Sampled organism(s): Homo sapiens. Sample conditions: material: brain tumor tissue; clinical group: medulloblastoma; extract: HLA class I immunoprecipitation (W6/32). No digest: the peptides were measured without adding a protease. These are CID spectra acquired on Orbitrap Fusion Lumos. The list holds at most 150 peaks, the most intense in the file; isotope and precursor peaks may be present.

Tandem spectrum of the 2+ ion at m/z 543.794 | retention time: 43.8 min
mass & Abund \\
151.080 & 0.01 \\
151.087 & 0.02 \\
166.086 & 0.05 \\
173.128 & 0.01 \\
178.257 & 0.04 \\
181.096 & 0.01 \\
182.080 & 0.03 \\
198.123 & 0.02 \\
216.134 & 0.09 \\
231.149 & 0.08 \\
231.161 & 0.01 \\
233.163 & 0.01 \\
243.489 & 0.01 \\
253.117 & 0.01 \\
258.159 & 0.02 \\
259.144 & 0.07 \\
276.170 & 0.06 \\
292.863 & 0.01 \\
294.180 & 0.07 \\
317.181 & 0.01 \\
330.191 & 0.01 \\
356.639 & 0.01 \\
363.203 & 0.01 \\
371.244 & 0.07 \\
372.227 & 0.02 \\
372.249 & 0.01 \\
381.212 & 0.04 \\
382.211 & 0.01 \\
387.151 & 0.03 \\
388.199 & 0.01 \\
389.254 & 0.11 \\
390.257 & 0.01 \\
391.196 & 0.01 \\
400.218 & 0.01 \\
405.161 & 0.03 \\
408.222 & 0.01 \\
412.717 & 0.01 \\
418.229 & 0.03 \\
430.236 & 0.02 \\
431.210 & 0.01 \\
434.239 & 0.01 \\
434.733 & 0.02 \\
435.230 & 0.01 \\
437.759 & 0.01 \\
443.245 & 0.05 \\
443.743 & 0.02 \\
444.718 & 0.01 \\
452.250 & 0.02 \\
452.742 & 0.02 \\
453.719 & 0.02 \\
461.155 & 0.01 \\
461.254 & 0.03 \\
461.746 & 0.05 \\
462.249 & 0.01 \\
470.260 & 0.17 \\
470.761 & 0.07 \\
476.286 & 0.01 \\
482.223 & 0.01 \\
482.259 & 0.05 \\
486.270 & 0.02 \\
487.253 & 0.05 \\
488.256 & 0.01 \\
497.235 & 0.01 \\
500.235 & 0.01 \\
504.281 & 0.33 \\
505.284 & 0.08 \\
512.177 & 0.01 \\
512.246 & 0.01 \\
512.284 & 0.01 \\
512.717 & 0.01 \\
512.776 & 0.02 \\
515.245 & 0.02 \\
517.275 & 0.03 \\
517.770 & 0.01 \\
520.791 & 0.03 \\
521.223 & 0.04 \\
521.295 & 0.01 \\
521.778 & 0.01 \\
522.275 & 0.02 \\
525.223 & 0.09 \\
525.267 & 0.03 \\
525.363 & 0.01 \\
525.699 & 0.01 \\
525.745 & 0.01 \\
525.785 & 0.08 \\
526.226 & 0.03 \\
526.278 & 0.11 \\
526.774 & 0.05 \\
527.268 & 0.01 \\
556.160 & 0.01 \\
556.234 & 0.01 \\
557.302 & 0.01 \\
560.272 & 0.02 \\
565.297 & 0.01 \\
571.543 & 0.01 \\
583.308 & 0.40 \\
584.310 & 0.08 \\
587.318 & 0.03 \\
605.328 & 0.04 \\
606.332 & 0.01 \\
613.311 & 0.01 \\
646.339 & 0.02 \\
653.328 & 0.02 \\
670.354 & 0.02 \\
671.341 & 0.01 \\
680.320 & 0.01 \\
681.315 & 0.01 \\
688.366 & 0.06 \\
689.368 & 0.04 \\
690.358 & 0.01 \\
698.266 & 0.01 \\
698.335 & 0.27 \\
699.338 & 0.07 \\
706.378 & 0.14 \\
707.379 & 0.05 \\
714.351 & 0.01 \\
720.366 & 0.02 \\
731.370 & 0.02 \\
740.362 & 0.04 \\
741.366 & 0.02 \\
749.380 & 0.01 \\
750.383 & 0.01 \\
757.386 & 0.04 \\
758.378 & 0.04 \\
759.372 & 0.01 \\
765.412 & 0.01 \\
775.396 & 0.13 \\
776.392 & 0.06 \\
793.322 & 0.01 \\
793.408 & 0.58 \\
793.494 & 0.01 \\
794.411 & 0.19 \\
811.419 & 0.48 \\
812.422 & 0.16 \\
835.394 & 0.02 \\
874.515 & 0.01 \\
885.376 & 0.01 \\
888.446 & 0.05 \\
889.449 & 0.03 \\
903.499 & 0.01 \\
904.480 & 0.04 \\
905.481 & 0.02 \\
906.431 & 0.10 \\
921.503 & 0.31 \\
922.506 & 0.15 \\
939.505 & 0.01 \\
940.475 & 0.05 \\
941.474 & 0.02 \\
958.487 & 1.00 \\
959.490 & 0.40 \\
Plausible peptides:
1. KFIDTTSKF (very high)
Mods: none
Calculated mass: 1085.5757 Da
Bonds covered: 8 of 8
Precursor neutral mass: 1085.573 Da
Peak annotations: 166.086 = y1 | 198.123 = internal SK-H2O | 216.134 = internal SK | 258.159 = b2-H2O | 259.144 = b2-NH3 | 276.170 = b2 | 294.180 = y2 | 317.181 = internal TSK | 363.203 = y3-H2O | 371.244 = b3-H2O | 372.227 = b3-NH3 | 372.249 = b3-H2O+i | 381.212 = y3 | 382.211 = y3+i | 388.199 = b7-H2O^2 | 389.254 = b3 | 390.257 = b3+i | 405.161 = internal DTTS | 418.229 = internal TTSK | 431.210 = internal IDTT | 452.250 = b8-H2O^2 | 452.742 = b8-NH3^2 | 461.254 = b8^2 | 476.286 = a4 | 482.259 = y4 | 486.270 = b4-H2O | 487.253 = b4-NH3 | 488.256 = b4-NH3+i | 504.281 = b4 | 505.284 = b4+i | 565.297 = y5-H2O | 583.308 = y5 | 584.310 = y5+i | 587.318 = b5-H2O | 605.328 = b5 | 606.332 = b5+i | 680.320 = y6-H2O | 681.315 = y6-NH3 | 688.366 = b6-H2O | 689.368 = b6-H2O+i | 698.335 = y6 | 699.338 = y6+i | 706.378 = b6 | 707.379 = b6+i | 765.412 = a7 | 775.396 = b7-H2O | 776.392 = b7-H2O+i | 793.408 = b7 | 794.411 = b7+i | 811.419 = y7 | 812.422 = y7+i | 903.499 = b8-H2O | 904.480 = b8-NH3 | 905.481 = b8-NH3+i | 921.503 = b8 | 922.506 = b8+i | 940.475 = y8-H2O | 941.474 = y8-H2O+i | 958.487 = y8 | 959.490 = y8+i